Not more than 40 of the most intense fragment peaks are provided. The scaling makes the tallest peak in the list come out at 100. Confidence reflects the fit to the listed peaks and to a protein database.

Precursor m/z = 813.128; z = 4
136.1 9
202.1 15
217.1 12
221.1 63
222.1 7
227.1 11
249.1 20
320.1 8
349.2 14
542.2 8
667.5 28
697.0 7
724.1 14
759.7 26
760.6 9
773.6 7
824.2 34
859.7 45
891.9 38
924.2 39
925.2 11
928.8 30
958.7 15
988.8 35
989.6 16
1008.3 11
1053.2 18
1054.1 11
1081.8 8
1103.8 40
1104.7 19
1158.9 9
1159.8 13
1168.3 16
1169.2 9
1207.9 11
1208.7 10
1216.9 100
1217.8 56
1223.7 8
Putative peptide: TFSECSYPETEEEAEALPGRDSLYRLEK (prob. 90%)
Calculated mass: 3248.4820 Da; Cleavages seen: 12 of 27; Protein's organism: Mus musculus; Neutral mass: 3248.483 Da; Order not fixed by the main ion series: T1-F2, S3-Y7, P18-K28
Peaks accounted for:
| m/z | ion |
|---|---|
| 667.5 | y11++ |
| 724.1 | y12++ +L |
| 759.7 | y13++ +A |
| 824.2 | y14++ +E |
| 859.7 | y15++ +A |
| 924.2 | y16++ +E |
| 988.8 | y17++ +E |
| 1053.2 | y18++ +E |
| 1103.8 | y19++ +T |
| 1168.3 | y20++ +E |
| 1216.9 | y21++ +P |
| 249.1 | b2 +TF |
| 958.7 | b17++ |
| 773.6 | y20-NH3+++ |
| 1207.9 | y21-H2O++ |
| 221.1 | a2 |
| 136.1 | imm Y |

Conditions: This one is from Mus musculus. Experimental condition: strain: TX1072 female embryonic stem cell line or derived clone; material: embryonic stem cell nuclear extract; extract: anti-FLAG immunoprecipitation, on-bead digest. Cleaved with trypsin. Spectra were acquired by HCD fragmentation; the instrument was Orbitrap Fusion. MS2 resolution: low (0.5 m/z tolerance).